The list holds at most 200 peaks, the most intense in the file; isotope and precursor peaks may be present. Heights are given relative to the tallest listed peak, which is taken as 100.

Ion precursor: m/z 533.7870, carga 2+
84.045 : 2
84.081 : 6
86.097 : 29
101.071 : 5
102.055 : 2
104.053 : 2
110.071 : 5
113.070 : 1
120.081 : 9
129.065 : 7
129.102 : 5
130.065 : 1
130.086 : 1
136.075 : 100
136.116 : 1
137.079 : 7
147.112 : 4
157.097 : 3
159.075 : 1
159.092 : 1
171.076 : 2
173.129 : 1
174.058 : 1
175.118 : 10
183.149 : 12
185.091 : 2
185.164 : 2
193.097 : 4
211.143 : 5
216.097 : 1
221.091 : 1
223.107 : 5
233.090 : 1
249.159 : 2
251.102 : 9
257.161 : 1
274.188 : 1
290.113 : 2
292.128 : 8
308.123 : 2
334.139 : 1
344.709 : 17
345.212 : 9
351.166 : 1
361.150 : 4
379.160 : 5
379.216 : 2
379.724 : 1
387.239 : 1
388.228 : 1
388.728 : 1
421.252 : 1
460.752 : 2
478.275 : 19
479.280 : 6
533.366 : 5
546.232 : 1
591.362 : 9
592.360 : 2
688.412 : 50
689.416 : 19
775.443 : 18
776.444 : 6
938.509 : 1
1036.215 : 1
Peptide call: AGYSPIGFVR
Probability: 0.99
Other possibilities: n/a
Modifications: none | Molecular formula: C50H75N13O13 | Share of listed intensity explained: 88% | Neutral mass: 1065.559 Da
Fragment matches:
- y(1), 175.118
- y(2), 274.188
- y(3), 421.252
- y(4), 478.275
- y(5), 591.362
- y(6), 688.412
- y(6)^2, 344.709
- y(7), 775.443
- y(7)^2, 388.228
- y(8), 938.509
- b(2), 129.065
- b(3), 292.128
- b(4), 379.160
- y(2)-NH3, 257.161
- y(7)-H2O^2, 379.216
- y(8)-H2O^2, 460.752
- b(4)-H2O, 361.150
- a(2), 101.071
- a(4), 351.166
- int SP-CO, 157.097
- int PI-CO, 183.149
- int SP, 185.091
- int GY-CO, 193.097
- int PI, 211.143
- int GY, 221.091
- int YS-CO, 223.107
- int YS-H2O, 233.090
- int YS, 251.102
- int GYS-H2O, 290.113
- int GYS, 308.123
- immonium L/I, 86.097
- immonium F, 120.081
- immonium Y, 136.075
- immonium Y+i, 137.079
- y(6)^2+i, 345.212
- y(7)^2+i, 388.728
- y(4)+i, 479.280
- y(5)+i, 592.360
- y(6)+i, 689.416
- y(7)+i, 776.444

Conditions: organism=Phaeocystis antarctica. Enzymatic digestion was performed using trypsin. Tandem mass spectra were obtained on Q Exactive.